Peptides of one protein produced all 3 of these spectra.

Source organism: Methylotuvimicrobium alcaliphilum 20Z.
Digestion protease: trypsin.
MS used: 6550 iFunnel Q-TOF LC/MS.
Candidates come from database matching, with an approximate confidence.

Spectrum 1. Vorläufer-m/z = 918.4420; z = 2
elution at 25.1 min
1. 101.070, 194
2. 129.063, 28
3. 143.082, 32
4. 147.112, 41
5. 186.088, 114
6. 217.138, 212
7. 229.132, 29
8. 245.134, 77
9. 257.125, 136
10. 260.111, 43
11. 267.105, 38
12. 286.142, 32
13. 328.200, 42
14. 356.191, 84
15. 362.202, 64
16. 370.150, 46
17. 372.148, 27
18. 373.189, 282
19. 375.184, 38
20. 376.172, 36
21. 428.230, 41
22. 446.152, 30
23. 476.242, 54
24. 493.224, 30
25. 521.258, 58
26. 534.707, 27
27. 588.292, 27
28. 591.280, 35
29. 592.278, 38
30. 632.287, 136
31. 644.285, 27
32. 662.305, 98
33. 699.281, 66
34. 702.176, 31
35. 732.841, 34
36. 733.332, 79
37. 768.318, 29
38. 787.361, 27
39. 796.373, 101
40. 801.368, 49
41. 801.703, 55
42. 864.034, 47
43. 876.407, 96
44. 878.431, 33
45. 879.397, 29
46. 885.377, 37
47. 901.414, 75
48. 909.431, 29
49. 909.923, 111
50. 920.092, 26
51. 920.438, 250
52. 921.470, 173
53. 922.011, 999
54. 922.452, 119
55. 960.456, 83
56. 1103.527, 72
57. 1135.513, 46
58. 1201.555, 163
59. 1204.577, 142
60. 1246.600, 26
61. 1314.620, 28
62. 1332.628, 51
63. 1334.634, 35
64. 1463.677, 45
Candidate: MIQMQTNLDVADNSGAK (0.90)
Peaks accounted for: 373.189 is b3, 217.138 is a2, 101.070 is Imm-Q, 1204.577 is y12, 632.287 is b5, 909.923 is prec-NH3 2+, 796.373 is y15 2+, 662.305 is y7, 876.407 is y9, 960.456 is b8, 733.332 is b6, 245.134 is b2, 1103.527 is y11, 362.202 is y4, 476.242 is y5, 1332.628 is y13, 1463.677 is y14, 147.112 is y1, 591.280 is y6, 909.431 is prec-H2O 2+, 1314.620 is y13-H2O, 787.361 is y15-H2O 2+

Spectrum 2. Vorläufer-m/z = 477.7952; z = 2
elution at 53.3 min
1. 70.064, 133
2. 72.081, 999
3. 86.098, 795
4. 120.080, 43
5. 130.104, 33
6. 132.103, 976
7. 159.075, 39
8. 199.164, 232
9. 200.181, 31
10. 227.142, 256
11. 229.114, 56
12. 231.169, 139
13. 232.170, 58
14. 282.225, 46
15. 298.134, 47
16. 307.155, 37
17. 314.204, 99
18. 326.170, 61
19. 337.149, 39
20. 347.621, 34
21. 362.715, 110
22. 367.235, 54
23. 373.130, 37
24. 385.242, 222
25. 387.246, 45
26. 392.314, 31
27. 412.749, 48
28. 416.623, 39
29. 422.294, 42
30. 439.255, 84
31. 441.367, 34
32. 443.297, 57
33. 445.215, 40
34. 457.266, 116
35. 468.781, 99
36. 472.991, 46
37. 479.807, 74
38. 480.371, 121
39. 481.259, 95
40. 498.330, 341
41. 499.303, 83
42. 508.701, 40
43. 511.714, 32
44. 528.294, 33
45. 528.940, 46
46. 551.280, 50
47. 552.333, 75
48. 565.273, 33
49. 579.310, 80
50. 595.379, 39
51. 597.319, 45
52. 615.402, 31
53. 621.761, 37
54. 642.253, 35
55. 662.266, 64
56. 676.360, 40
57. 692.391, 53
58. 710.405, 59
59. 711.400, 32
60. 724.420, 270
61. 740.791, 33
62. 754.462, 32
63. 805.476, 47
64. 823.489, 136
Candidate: IISLAPEVL (0.99)
Peaks accounted for: 72.081 is Imm-V, 132.103 is y1, 86.098 is Imm-L/I, 498.330 is b5, 724.420 is b7, 385.242 is int ISLA, 231.169 is y2, 823.489 is b8, 70.064 is Imm-P, 457.266 is y4, 314.204 is b3, 439.255 is y4-H2O, 326.170 is int PEV, 710.405 is y7-H2O, 805.476 is b8-H2O, 595.379 is b6, 528.294 is y5

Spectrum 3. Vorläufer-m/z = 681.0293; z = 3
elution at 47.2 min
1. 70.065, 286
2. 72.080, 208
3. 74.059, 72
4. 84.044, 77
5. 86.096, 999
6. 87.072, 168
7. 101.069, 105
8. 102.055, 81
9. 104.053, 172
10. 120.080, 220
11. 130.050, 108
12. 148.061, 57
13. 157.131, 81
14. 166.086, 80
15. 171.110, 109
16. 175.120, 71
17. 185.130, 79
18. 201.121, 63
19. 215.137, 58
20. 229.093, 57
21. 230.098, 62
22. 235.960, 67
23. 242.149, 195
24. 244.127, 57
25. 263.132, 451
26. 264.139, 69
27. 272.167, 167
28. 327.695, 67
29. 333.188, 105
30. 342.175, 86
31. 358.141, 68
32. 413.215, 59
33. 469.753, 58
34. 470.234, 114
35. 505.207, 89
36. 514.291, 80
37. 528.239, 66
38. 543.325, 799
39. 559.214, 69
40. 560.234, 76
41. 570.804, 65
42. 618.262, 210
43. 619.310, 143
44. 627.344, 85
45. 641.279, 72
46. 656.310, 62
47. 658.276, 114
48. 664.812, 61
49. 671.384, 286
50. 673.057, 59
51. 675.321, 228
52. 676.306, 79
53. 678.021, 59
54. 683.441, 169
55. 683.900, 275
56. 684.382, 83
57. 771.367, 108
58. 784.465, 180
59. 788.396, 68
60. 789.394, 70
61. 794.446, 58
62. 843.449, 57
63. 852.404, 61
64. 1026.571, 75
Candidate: FDGNAAVILNNQLQPLGTR (0.99)
Peaks accounted for: 86.096 is Imm-L/I, 543.325 is y5, 671.384 is y6, 70.065 is Imm-P, 683.900 is y12 2+, 675.321 is b7, 120.080 is Imm-F, 72.080 is Imm-V, 242.149 is int QL, 784.465 is y7, 272.167 is y5 2+, 470.234 is int LNNQ, 658.276 is b7-NH3, 771.367 is b8-NH3, 333.188 is y3, 505.207 is b5, 342.175 is int LNN, 627.344 is y11 2+, 84.044 is Imm-Q-NH3, 1026.571 is y9, 74.059 is Imm-T, 175.120 is y1, 559.214 is b6-NH3, 788.396 is b8, 570.804 is y10 2+, 229.093 is int NN

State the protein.
Large ribosomal subunit protein uL14 (rplN, G4STK8).

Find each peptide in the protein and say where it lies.
MIQMQTNLDVADNSGAK (1-17), FDGNAAVILNNQLQPLGTR (79-97), IISLAPEVL (114-122).

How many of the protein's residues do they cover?
The protein has 122 residues and they cover 45 of them (37%).